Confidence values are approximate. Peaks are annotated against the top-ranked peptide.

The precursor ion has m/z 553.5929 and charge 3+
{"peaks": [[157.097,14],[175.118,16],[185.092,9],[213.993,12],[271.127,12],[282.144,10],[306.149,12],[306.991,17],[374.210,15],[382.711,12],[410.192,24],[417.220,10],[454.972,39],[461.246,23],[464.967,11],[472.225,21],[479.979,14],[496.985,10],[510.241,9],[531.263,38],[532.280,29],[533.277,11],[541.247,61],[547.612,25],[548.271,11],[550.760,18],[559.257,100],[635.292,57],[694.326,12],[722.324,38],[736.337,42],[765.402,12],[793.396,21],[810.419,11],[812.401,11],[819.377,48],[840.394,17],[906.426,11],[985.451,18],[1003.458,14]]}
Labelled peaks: internal-SP-CO = 157.097 | y1 = 175.118 | internal-SP = 185.092 | b5-H2O++ = 271.127 | internal-SPP = 282.144 | y7++ = 410.192 | y3 = 417.220 | b4 = 472.225 | a5 = 531.263 | b5-H2O = 541.247 | y10++ = 550.760 | b5 = 559.257 | y5 = 635.292 | y6 = 722.324 | b7-NH3 = 736.337 | a8 = 812.401 | y7 = 819.377 | b8 = 840.394 | y9-H2O = 985.451 | y9 = 1003.458
Best hit: RNSNSPPSPSSMNQR
Confidence: 0.99
Precursor mass error: -1.3 ppm
Protein: Interferon regulatory factor 2-binding protein 2 (IRF2BP2, Q7Z5L9)

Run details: Sample: Homo sapiens. Cleavage enzyme: trypsin. Tandem mass spectra were obtained by HCD.